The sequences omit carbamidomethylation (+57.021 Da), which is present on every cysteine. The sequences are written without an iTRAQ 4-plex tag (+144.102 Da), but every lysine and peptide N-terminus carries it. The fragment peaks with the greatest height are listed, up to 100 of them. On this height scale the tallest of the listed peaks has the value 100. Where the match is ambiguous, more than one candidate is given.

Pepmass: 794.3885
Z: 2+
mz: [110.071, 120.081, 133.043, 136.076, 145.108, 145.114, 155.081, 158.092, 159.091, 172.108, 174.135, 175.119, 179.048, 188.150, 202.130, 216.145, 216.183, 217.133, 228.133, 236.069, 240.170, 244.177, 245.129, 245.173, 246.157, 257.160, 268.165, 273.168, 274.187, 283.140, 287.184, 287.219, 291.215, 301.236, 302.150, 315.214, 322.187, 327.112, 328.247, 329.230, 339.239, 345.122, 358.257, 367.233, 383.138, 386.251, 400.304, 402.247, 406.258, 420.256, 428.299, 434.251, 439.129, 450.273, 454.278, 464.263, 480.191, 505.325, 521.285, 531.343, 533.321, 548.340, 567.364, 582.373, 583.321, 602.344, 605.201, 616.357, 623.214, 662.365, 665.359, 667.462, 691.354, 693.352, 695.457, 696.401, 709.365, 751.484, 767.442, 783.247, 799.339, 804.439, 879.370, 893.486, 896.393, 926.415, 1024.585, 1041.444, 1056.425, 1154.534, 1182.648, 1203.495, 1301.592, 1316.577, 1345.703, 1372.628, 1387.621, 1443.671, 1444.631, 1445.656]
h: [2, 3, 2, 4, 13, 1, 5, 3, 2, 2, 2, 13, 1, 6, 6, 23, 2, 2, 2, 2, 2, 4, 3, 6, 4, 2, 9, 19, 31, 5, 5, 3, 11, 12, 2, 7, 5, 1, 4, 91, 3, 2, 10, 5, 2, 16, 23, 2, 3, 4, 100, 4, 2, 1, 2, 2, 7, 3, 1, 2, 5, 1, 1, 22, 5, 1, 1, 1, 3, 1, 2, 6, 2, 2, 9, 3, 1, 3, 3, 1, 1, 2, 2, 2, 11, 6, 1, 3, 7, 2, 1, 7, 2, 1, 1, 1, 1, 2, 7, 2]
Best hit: AAFIDNMNQYTR [highly likely]
PTMs: only the fixed ones; Chemical formula: C66[13C]3H106N19[15N]O21S; Error: -0.5 ppm; Matched intensity: 14%; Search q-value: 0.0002; Taxon: Mus musculus; Order not fixed by the main ion series: N6-T11
Assigned peaks: 175.119 is y1+, 926.415 is y7+, 1041.444 is y8+, 1154.534 is y9+, 1301.592 is y10+, 1372.628 is y11+, 216.145 is b1+, 287.184 is b2+, 434.251 is b3+, 662.365 is b5+, 158.092 is y1-NH3+, 188.150 is a1+, 406.258 is a3+, 120.081 is imm(F), 136.076 is imm(Y), 145.108 is cleaved tag

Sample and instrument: Sample from Mus musculus. Digest: trypsin. The instrument used was Q Exactive.